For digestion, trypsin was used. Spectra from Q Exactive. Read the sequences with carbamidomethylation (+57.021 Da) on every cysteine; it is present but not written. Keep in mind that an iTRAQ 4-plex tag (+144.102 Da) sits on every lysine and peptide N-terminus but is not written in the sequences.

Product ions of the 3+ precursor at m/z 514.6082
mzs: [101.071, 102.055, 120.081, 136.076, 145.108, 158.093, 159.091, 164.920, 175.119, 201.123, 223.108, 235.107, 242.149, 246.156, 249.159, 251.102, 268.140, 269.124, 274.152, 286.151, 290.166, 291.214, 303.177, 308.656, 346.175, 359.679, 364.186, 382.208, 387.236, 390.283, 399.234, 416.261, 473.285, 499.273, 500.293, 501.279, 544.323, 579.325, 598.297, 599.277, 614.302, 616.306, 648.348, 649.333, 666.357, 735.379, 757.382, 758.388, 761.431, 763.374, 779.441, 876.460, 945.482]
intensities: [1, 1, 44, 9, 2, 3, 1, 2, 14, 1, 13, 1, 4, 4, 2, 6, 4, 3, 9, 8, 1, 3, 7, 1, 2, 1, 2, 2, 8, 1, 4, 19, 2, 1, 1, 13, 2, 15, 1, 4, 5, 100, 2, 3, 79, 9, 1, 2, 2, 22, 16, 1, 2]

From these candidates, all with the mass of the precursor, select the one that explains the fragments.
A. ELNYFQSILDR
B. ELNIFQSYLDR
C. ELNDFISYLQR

ELNDFISYLQR, listed as C. Ion matches (b and y): 4 for A, 5 for B and 13 for C.

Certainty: 0.99
Peak annotations:
* 616.31 = b4
* 666.36 = y5
* 120.08 = F immonium
* 763.37 = b5
* 416.26 = y3
* 779.44 = y6
* 579.33 = y4
* 175.12 = y1
* 223.11 = internal-SY-CO
* 501.28 = b3
* 274.15 = b1
* 136.08 = Y immonium
* 735.38 = a5
* 286.15 = y2-NH3
* 387.24 = b2
* 303.18 = y2
* 251.10 = internal-SY
* 242.15 = internal-LQ
* 399.23 = y3-NH3
* 599.28 = b4-NH3
* 246.16 = a1
* 158.09 = y1-NH3
* 649.33 = y5-NH3
* 945.48 = b7-H2O
* 364.19 = internal-ISY
* 761.43 = y6-H2O
* 473.29 = a3
* 648.35 = y5-H2O
* 346.18 = internal-ISY-H2O
* 145.11 = cleaved tag
* 598.30 = b4-H2O
* 101.07 = Q immonium
* 102.06 = E immonium
* 201.12 = internal-IS
* 290.17 = y4^2
* 876.46 = b6